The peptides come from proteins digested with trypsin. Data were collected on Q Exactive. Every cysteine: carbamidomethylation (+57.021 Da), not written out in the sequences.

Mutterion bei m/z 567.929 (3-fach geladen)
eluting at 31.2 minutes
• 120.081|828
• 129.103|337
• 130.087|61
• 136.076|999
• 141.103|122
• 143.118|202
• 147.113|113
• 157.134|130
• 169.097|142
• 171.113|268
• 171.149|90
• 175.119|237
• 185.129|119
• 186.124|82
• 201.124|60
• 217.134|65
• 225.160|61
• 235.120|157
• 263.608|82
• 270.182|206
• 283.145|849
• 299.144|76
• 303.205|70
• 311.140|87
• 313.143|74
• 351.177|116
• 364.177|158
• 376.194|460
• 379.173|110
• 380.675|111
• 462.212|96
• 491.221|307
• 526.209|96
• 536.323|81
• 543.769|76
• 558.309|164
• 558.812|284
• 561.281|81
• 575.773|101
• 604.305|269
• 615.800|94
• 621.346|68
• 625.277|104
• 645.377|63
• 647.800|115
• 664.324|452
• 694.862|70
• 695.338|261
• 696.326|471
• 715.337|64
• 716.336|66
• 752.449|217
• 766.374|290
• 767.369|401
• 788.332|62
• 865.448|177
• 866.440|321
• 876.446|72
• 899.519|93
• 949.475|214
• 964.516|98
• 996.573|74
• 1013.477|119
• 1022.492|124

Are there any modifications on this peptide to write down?
Yes. On the peptide: oxidation on M7.

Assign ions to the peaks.
y1 at 175.119, y4 at 376.194, y5 at 491.221, y6 at 604.305, y7 at 767.369, y8 at 866.440, y9 at 1013.477, y10²⁺ at 575.773, y12²⁺ at 647.800, y13²⁺ at 696.326, b2 at 311.140, y9-CH4SO at 949.475, y10-CH4SO²⁺ at 543.769, y12-CH4SO²⁺ at 615.800, y13-CH4SO²⁺ at 664.324, a2 at 283.145, internal-PSGH at 379.173, internal-PSGHM[Oxidation] at 526.209, internal-PSGHM[Oxidation]V at 625.277, imm. F at 120.081, imm. Y at 136.076

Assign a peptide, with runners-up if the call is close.
FYPSGHM[Oxidation]VYLDGGSR
Match confidence: confident, 99%

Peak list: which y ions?
y1, y4, y5, y6, y7, y8, y9, y10, y12 and y13.

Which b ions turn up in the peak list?
b2.

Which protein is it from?
Peptidase S1 (WT26_33095, A0A1B4Q324, Burkholderia cepacia), residues 508 to 522 (other genes whose proteins hold it: 24).